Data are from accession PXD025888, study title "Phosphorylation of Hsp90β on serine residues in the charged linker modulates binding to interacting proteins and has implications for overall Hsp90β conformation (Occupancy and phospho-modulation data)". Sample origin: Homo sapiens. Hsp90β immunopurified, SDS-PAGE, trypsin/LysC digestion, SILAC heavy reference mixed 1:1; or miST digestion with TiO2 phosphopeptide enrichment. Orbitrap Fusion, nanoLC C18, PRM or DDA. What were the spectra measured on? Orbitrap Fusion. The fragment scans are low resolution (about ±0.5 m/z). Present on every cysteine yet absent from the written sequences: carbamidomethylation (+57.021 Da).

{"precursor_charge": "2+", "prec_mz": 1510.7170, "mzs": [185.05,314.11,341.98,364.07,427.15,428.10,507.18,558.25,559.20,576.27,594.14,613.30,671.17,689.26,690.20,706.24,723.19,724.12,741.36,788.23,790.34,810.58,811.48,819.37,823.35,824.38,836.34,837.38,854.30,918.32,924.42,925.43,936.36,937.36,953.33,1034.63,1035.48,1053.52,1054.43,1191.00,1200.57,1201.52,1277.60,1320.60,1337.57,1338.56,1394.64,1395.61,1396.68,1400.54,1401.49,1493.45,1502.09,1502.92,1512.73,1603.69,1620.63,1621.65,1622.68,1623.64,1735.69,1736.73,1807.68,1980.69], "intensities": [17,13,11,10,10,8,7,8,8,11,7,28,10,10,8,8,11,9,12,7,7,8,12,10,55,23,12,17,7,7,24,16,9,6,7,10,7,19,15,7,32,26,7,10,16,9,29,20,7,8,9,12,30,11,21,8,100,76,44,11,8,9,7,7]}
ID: FSFSGNTLVSSSADPEGHFETPIWIER[+10.0083] (very high, 99%)
Molecular formula: C130[13C]6H196N30[15N]4O44 | Calculated mass: 3019.4227 Da | Matched intensity: 66% | Bond coverage: 16 of 26 | Precursor neutral mass: 3019.419 Da
Peak assignments: 185.05: y1; 314.11: y2; 364.07: b3-H2O; 427.15: y3; 613.30: y4; 723.19: b7-H2O; 741.36: b7; 823.35: y6; 824.38: y6 isotope; 836.34: b8-H2O; 837.38: b8-NH3; 854.30: b8; 924.42: y7; 936.36: b9-NH3; 937.36: b9-NH3 isotope; 953.33: b9; 1034.63: y18 2+; 1053.52: y8; 1054.43: y8 isotope; 1191.00: y21 2+; 1200.57: y9; 1201.52: y9 isotope; 1320.60: y10-NH3 or y24 2+; 1337.57: y10; 1338.56: y10 isotope; 1394.64: y11; 1395.61: y11 isotope; 1400.54: b14; 1603.69: y13-NH3; 1620.63: y13; 1621.65: y13 isotope; 1735.69: y14; 1736.73: y14 isotope